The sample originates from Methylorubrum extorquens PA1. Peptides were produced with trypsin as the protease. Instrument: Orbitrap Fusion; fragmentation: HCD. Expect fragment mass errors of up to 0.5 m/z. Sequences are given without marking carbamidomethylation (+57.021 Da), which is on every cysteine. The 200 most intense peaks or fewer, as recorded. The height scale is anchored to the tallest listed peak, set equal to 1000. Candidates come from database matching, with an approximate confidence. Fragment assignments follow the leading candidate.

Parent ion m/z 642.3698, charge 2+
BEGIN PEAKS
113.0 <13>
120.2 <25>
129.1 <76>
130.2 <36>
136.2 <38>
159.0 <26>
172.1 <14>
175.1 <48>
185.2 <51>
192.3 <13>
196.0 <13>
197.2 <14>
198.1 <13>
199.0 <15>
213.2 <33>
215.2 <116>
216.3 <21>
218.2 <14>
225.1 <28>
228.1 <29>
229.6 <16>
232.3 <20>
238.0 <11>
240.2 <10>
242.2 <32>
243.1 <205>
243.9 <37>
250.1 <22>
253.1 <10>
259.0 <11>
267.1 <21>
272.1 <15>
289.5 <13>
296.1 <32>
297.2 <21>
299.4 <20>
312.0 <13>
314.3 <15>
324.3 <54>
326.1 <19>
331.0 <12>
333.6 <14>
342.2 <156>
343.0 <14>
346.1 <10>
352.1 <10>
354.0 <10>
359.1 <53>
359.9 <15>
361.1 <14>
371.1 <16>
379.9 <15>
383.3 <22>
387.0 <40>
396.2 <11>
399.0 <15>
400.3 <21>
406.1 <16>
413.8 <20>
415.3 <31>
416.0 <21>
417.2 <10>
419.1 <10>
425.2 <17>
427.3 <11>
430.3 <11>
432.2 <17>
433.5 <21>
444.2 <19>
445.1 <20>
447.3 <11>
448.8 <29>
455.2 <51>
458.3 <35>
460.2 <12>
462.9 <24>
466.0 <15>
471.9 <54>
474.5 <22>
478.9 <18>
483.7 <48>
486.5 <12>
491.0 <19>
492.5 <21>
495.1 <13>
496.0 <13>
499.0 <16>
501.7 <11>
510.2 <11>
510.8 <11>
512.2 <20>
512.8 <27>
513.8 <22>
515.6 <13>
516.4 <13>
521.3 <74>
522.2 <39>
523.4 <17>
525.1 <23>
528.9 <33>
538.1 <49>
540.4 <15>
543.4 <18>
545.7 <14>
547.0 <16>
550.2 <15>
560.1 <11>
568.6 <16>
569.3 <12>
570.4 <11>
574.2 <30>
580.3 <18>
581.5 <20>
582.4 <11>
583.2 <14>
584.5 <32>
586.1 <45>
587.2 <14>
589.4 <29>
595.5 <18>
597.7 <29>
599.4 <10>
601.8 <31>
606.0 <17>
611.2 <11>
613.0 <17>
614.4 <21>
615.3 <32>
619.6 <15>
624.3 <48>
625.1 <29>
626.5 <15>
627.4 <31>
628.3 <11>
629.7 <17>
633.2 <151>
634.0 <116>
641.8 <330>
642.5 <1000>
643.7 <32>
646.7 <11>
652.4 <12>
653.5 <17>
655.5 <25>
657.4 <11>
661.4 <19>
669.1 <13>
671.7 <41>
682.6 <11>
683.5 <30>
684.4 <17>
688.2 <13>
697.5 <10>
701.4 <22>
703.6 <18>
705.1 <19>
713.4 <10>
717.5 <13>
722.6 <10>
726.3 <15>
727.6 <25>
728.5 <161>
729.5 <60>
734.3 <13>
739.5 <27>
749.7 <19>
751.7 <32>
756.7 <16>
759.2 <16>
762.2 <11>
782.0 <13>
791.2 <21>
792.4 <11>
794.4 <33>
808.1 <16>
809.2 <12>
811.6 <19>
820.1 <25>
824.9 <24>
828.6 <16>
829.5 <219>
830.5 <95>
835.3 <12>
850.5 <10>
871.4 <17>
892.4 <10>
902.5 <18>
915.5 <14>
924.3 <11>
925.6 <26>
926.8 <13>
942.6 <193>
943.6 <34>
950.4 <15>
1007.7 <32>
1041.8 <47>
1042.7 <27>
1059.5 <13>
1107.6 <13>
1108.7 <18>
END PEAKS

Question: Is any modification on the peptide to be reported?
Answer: No modification to report.

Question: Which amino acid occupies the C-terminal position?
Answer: Lysine, written K.

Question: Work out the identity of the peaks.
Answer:
mz,ion
359.1,y3 +PDK
614.4,y5 +VR
728.5,y7 +GG
829.5,y8 +T
942.6,y9 +L
471.9,y9++
1041.8,y10 +V
521.3,y10++
243.1,b2 +EL
342.2,b3 +V
455.2,b4 +L
925.6,b9
129.1,y1-H2O
225.1,b2-H2O
324.3,b3-H2O
652.4,b7-H2O
215.2,a2
314.3,a3
427.3,a4
633.2,precursor-H2O++
359.9,y3 M+1
729.5,y7 M+1
830.5,y8 M+1
943.6,y9 M+1
1042.7,y10 M+1

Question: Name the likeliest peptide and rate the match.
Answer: ELVLTGGVRPDK
Probability correct: 99%